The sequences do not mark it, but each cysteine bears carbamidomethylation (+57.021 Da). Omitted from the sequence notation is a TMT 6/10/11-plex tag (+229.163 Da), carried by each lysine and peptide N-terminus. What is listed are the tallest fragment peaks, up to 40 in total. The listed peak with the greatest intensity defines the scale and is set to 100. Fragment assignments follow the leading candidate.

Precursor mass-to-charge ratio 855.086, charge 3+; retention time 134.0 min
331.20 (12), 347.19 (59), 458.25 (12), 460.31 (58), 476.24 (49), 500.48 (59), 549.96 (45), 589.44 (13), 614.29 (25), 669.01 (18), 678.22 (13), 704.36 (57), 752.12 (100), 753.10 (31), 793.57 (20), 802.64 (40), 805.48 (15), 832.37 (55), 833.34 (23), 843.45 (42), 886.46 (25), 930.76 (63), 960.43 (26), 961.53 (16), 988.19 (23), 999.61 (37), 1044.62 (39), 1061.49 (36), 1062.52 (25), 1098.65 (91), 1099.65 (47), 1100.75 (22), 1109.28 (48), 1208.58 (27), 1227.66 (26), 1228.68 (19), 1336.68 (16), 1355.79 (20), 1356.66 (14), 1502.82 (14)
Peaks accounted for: b1+ at 331.20, y3+ at 347.19, y4-H2O+ at 458.25, b2+ at 460.31, y4+ at 476.24, b8++ at 500.48, b9++ at 549.96, y5+ at 589.44, b4+ or b10++ at 614.29, y11++ at 669.01, b11++ at 678.22, y6+ at 704.36, b12++ at 752.12, b13-H2O++ at 793.57, b13++ at 802.64, y7+ at 832.37, y7+ isotope at 833.34, b7+ at 886.46, b15++ at 930.76, y8+ at 960.43, y8+ isotope at 961.53, b16++ at 988.19, b8+ at 999.61, b17++ at 1044.62, y9+ at 1061.49, y9+ isotope at 1062.52, b9+ at 1098.65, b9+ isotope at 1099.65, b18++ at 1109.28, y10+ at 1208.58, b10+ at 1227.66, b10+ isotope at 1228.68, y11+ at 1336.68, b11+ at 1355.79, b11+ isotope at 1356.66, b12+ at 1502.82
Best hit: TEPGGSQLVEQFTQQDLEDGR, probability 0.99
Modified residues: only the fixed ones
Theoretical neutral mass: 2562.2401 Da
Share of listed intensity explained: 92%
Bond coverage: 14 of 20
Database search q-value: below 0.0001
Precursor neutral mass: 2562.236 Da
Stretches of unproven order: P3-Q7, D19-R21

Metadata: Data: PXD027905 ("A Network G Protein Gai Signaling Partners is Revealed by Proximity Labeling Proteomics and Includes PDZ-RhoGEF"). The sample is from Homo sapiens. Reduction with DTT, chloroacetamide alkylation, trypsin digestion, C18 desalting, TMT10plex labeling, pooled, high-pH reversed-phase fractionation into 8 fractions; nano-LC C18 50 cm, Orbitrap Fusion, multinotch SPS-MS3 quantitation. The peptides result from digestion with trypsin. The spectra come from Orbitrap Fusion, and fragmentation was by CID. MS2 resolution: low (0.5 m/z tolerance).